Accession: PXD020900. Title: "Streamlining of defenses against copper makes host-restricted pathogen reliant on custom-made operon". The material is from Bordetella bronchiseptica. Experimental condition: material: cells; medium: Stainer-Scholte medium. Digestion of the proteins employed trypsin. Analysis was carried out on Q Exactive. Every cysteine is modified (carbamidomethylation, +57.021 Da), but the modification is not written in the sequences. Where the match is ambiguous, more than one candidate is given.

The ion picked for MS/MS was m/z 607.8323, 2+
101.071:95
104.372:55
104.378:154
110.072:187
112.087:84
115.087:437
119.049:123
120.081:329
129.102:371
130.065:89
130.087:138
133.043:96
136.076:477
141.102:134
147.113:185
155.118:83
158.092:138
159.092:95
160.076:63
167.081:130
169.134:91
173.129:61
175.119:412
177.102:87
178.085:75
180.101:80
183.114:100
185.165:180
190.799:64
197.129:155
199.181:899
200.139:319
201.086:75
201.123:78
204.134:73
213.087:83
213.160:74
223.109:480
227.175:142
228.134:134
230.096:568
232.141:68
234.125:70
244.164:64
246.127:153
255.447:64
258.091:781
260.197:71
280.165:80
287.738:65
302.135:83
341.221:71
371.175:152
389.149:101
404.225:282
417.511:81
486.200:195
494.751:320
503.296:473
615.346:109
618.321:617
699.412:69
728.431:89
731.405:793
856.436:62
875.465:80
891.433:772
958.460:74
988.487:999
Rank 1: IIPCLDVTAGR
Est. probability: 99%
Chemical formula: C52H91N15O16S
Theoretical neutral mass: 1213.6489 Da
Share of listed intensity explained: 56%
Bonds covered: 8 of 10
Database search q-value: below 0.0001
Species: Bordetella bronchiseptica
Residues the ladder does not order: T8-A9
What each peak is: imm. R-NH3 at 112.087 | imm. C(cam) at 133.043 | y1-NH3 at 158.092 | int(VT-CO) at 173.129 | y1 at 175.119 | int(VT-H2O) at 183.114 | a2 at 199.181 | int(VT) at 201.123 | b2 at 227.175 | int(PC-CO) at 230.096 | y2 at 232.141 | int(PC) at 258.091 | int(IPC) at 371.175 | int(CLD) at 389.149 | y4 at 404.225 | int(PCLD) at 486.200 | y9++ at 494.751 | y5 at 503.296 | y6 at 618.321 | y7 at 731.405 | y8 at 891.433 | y9 at 988.487